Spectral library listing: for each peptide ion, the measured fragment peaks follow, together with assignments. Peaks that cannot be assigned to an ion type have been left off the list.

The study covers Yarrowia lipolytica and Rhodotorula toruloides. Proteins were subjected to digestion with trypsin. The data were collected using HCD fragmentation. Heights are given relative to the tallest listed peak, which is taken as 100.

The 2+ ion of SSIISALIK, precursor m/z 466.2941
(129.101 | 1.7) [y1-H2O]
(130.085 | 2.0) [y1-NH3]
(147.075 | 17.5) [a2]
(147.112 | 5.9) [y1]
(157.060 | 1.9) [b2-H2O]
(173.127 | 8.3) [internal SI-CO]
(175.070 | 18.1) [b2]
(183.112 | 1.1) [internal SI-H2O]
(199.179 | 13.0) [internal II-CO]
(201.122 | 3.5) [internal SI]
(227.174 | 5.5) [internal II]
(254.149 | 2.6) [internal ISA-H2O]
(260.196 | 8.4) [y2]
(270.143 | 29.1) [b3-H2O]
(272.159 | 10.0) [internal ISA]
(288.154 | 7.6) [b3]
(314.206 | 1.2) [y6-NH3²⁺]
(322.721 | 1.4) [y6²⁺]
(373.279 | 2.4) [y3]
(379.262 | 6.5) [y7²⁺]
(385.243 | 14.8) [internal IISA]
(444.316 | 8.1) [y4]
(457.289 | 4.9) [precursor-H2O²⁺]
(531.349 | 62.5) [y5]
(626.423 | 1.4) [y6-H2O]
(644.433 | 100.0) [y6]
(757.516 | 41.6) [y7]
(826.536 | 1.2) [y8-H2O]
(844.547 | 5.5) [y8]
Certainty: 99%

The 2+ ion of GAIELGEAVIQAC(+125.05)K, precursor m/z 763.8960
(242.150 | 17.2) [b3]
(371.194 | 16.4) [b4]
(446.210 | 13.6) [y3]
(574.265 | 15.3) [y4]
(687.349 | 25.5) [y5]
(857.460 | 20.7) [y7]
(986.498 | 14.2) [y8]
(1043.534 | 100.0) [y9]
(1156.611 | 52.6) [y10]
(1285.656 | 18.6) [y11]
Certainty: 99%

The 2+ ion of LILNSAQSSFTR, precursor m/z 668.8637
(199.180 | 73.8) [a2]
(227.175 | 63.2) [b2]
(228.135 | 9.1) [internal LN]
(546.775 | 8.4) [y10-H2O²⁺]
(547.268 | 6.4) [y10-NH3²⁺]
(555.785 | 16.9) [y10²⁺]
(597.298 | 22.8) [y5]
(660.346 | 8.2) [precursor-NH3²⁺]
(725.358 | 30.5) [y6]
(796.393 | 33.4) [y7]
(883.429 | 54.5) [y8]
(997.469 | 98.1) [y9]
(1093.533 | 16.7) [y10-NH3]
(1110.553 | 100.0) [y10]
Certainty: 99%